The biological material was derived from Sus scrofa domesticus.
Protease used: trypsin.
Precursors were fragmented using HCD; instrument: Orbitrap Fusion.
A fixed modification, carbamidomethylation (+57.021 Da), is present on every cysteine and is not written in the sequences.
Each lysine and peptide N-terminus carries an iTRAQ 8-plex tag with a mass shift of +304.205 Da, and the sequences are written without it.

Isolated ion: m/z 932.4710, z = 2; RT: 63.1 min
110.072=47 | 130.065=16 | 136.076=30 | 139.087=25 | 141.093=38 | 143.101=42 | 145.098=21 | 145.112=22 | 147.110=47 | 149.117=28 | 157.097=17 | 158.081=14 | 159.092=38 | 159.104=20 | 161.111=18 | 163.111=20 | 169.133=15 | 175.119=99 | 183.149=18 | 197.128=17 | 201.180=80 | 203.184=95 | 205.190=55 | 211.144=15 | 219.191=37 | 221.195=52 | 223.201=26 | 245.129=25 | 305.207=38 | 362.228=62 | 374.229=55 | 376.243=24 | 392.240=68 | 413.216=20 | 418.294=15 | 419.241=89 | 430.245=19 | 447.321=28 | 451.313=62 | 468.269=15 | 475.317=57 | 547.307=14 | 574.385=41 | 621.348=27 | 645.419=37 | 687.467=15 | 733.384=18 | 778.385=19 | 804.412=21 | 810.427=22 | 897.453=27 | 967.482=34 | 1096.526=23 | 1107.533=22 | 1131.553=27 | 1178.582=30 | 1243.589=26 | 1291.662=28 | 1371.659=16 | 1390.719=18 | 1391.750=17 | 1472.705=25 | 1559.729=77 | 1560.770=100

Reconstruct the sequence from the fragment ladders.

Precursor (2+) at m/z 932.4710: neutral mass 1862.927 Da.

y series, read from the C-terminus, beginning at water plus a proton (19.018):
y1 175.119: +156.101 = R
y ion 547.307: +372.188 = an unread stretch
y ion 733.384: +186.077 = W
y ion 804.412: +71.028 = A
y ion 967.482: +163.070 = Y
y ion 1096.526: +129.044 = E
y ion 1243.589: +147.063 = F
y ion 1371.659: +128.070 = Q
y ion 1472.705: +101.046 = T
Gap from the last y ion to MH+: 391.23 = S with the terminal +304.21

b series, reading in from the N-terminus, initial value a proton (1.007):
b1 392.240: +391.233 = S with the terminal +304.21
b3 621.348: +229.108 = a gap that fits Q + T (order open)
b5 897.453: +276.105 = a gap that fits E + F (order open)
b7 1131.553: +234.100 = a gap that fits A + Y, or F + S, or H + P (order open)

Putting the steps together: STQFEYAW{372.188}R. This is not a full sequence.

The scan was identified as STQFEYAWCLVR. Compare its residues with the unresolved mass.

372.188 Da is C(+57.02)LV, whose residues add up to 372.183.
Whole peptide: calculated 1862.929 Da, measured 1862.927.

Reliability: confident, 99%
Assigned peaks: Y immonium (136.076), W immonium (159.092), y1 (175.119), b1 (392.240), y4 (547.307), b3 (621.348), y5 (733.384), y6 (804.412), b5 (897.453), y7 (967.482), y8 (1096.526), b7 (1131.553), y9 (1243.589), y10 (1371.659), y11 (1472.705)